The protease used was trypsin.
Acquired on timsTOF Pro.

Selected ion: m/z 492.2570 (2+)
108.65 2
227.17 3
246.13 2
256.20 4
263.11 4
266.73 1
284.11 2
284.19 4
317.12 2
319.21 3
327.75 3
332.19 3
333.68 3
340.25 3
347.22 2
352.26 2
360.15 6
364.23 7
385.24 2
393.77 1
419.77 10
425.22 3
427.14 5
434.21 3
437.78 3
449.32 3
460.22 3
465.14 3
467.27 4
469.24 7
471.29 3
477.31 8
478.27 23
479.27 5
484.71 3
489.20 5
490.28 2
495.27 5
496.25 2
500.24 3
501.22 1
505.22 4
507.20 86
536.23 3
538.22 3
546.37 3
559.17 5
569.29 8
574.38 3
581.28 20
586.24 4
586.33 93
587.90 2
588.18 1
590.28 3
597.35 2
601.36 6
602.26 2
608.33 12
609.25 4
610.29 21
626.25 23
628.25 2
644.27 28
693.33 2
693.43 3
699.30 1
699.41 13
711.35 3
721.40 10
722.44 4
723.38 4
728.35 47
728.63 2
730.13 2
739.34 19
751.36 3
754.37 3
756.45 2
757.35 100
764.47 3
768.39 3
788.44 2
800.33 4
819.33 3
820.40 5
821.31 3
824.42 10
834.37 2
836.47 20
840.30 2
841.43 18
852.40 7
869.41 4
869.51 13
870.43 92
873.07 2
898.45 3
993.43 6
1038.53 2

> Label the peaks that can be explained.
507.20 → y4
644.27 → y5 +H
757.35 → y6 +I
870.43 → y7 +I
227.17 → b2 +LI
340.25 → b3 +I
477.31 → b4 +H
574.38 → b5 +P
836.47 → b7 +FD
489.20 → y4-H2O
626.25 → y5-H2O
739.34 → y6-H2O
449.32 → a4
546.37 → a5
495.27 → int. IHPF

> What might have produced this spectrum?
1) LIIHPFDE (0.99)

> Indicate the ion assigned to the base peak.
m/z 757.35 is y6: the last 6 residues (IHPFDE), charge 1+.

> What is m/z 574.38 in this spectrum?
What appears at m/z 574.38 is b5, namely the first 5 residues (LIIHP), charge 1+.

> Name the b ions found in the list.
b2, b3, b4, b5 and b7.